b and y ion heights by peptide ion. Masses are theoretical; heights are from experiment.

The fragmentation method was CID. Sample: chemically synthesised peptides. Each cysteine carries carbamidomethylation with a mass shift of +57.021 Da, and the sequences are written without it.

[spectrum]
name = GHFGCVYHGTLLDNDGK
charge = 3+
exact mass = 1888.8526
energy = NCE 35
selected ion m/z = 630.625
1. 195.088, 9 b2
2. 204.134, 3 y2
3. 342.156, 8 b3
4. 433.204, 8 y4
5. 479.703, 7 b8++
6. 508.214, 4 b9++
7. 535.267, 9 y10++
8. 548.231, 4 y5
9. 559.208, 7 b5
10. 615.280, 9 b11++
11. 616.799, 3 y11++
12. 658.277, 3 b6
13. 661.315, 5 y6
14. 671.822, 4 b12++
15. 729.335, 9 b13++
16. 746.348, 4 y13++
17. 774.859, 46 y14++
18. 786.357, 2 b14++
19. 821.340, 6 b7
20. 843.870, 25 b15++
21. 848.393, 100 y15++
22. 872.381, 5 b16++
23. 875.447, 3 y8
24. 932.468, 12 y9
25. 958.399, 2 b8
26. 1069.527, 3 y10

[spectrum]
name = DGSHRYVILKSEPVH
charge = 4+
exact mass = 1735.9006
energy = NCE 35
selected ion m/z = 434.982
1. 156.077, 40 y1
2. 199.077, 10 b4++
3. 277.128, 10 b5++
4. 284.640, 15 y5++
5. 348.687, 5 y6++
6. 352.198, 75 y3
7. 358.659, 15 b6++
8. 390.552, 15 b10+++
9. 397.147, 30 b4
10. 405.229, 15 y7++
11. 408.193, 50 b7++
12. 447.594, 55 y11+++
13. 461.771, 50 y8++
14. 462.577, 40 b12+++
15. 464.735, 45 b8++
16. 481.241, 10 y4
17. 493.281, 100 y12+++
18. 494.928, 20 b13+++
19. 511.306, 20 y9++
20. 521.277, 50 b9++
21. 522.291, 80 y13+++
22. 527.951, 35 b14+++
23. 541.298, 35 y14+++
24. 553.248, 5 b5
25. 568.273, 40 y5
26. 585.325, 35 b10++
27. 592.837, 20 y10++
28. 693.362, 5 b12++
29. 696.367, 10 y6
30. 815.379, 5 b7
31. 928.464, 10 b8
32. 1041.548, 10 b9

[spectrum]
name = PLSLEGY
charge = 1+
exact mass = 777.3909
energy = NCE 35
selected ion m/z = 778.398
1. 298.176, 18 b3
2. 368.145, 5 y3
3. 411.260, 17 b4
4. 481.229, 7 y4
5. 540.303, 100 b5
6. 568.261, 16 y5
7. 597.324, 53 b6
8. 681.345, 3 y6

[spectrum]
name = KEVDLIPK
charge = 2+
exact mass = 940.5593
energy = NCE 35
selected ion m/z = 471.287
1. 147.113, 4 y1
2. 244.166, 100 y2
3. 258.145, 5 b2
4. 357.250, 13 y3
5. 398.234, 3 b7++
6. 585.361, 10 y5
7. 684.429, 31 y6
8. 698.408, 77 b6
9. 795.461, 6 b7
10. 813.472, 56 y7

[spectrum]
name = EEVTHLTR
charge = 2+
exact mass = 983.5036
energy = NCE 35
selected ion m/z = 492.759
1. 259.092, 33 b2
2. 263.658, 33 y4++
3. 276.167, 50 y2
4. 314.182, 50 y5++
5. 363.716, 67 y6++
6. 389.251, 50 y3
7. 405.703, 33 b7++
8. 428.238, 33 y7++
9. 526.310, 83 y4
10. 627.357, 100 y5
11. 726.426, 67 y6

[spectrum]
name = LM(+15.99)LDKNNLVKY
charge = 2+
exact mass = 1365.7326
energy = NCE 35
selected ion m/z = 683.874
1. 261.127, 12 b2
2. 310.176, 41 y2
3. 374.211, 4 b3
4. 409.245, 8 y3
5. 423.213, 4 b7++
6. 479.755, 6 b8++
7. 489.238, 12 b4
8. 497.272, 4 y8++
9. 522.329, 4 y4
10. 529.289, 6 b9++
11. 553.814, 8 y9++
12. 593.337, 31 b10++
13. 617.333, 4 b5
14. 627.332, 16 y10++
15. 636.372, 4 y5
16. 731.376, 2 b6
17. 750.414, 6 y6
18. 845.419, 6 b7
19. 878.509, 16 y7
20. 958.503, 20 b8
21. 993.536, 41 y8
22. 1057.571, 100 b9
23. 1106.620, 24 y9
24. 1185.666, 4 b10